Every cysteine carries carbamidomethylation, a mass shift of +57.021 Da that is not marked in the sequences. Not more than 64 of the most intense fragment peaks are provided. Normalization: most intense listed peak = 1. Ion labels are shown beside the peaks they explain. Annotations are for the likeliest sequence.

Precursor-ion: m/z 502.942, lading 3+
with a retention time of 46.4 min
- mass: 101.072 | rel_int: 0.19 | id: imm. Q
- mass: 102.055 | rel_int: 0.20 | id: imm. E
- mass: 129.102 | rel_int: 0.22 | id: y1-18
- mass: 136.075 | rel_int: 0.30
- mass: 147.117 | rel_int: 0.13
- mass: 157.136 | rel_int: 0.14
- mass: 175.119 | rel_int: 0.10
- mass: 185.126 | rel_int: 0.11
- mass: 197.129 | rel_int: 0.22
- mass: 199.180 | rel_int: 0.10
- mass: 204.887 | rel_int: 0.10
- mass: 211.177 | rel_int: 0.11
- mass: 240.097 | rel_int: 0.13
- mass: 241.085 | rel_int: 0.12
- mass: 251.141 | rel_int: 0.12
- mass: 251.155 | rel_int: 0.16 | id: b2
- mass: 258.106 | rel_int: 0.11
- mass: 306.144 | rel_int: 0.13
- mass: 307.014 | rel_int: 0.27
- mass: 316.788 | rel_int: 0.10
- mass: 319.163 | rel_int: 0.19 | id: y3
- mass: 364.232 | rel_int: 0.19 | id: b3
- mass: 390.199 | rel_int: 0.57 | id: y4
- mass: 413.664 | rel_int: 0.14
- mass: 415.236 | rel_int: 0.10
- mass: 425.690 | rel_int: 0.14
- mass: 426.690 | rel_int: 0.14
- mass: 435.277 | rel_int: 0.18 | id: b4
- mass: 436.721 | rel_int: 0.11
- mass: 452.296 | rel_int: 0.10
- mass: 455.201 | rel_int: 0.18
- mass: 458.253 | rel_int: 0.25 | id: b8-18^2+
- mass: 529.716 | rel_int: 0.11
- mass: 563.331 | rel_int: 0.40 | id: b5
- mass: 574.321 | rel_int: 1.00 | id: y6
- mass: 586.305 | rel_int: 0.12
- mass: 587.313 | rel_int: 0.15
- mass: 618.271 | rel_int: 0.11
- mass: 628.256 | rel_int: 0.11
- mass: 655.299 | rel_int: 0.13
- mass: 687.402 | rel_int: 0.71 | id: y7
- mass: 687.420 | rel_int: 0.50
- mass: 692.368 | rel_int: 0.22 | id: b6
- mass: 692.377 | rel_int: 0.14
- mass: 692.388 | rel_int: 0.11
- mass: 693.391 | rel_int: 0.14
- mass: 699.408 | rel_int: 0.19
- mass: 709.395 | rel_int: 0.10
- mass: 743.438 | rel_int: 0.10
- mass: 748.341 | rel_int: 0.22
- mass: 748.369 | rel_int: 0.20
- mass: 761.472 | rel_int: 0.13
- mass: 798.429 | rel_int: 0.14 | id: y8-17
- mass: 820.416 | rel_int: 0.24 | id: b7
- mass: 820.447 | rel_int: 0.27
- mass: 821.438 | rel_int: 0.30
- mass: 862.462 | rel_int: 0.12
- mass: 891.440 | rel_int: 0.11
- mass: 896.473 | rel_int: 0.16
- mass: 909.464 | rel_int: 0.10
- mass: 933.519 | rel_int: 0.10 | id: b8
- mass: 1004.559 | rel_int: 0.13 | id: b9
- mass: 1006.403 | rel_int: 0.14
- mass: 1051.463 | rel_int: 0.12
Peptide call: LHLAQEQLALAGDK
Certainty: high, 99%
Mods: none; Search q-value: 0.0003; Neutral mass: 1505.804 Da

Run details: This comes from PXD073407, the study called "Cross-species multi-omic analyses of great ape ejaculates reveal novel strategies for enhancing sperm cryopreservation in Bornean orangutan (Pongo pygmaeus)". Species in the dataset: Pan troglodytes and Pongo pygmaeus. Cleaved with trypsin. For these measurements the instrument was Orbitrap Fusion.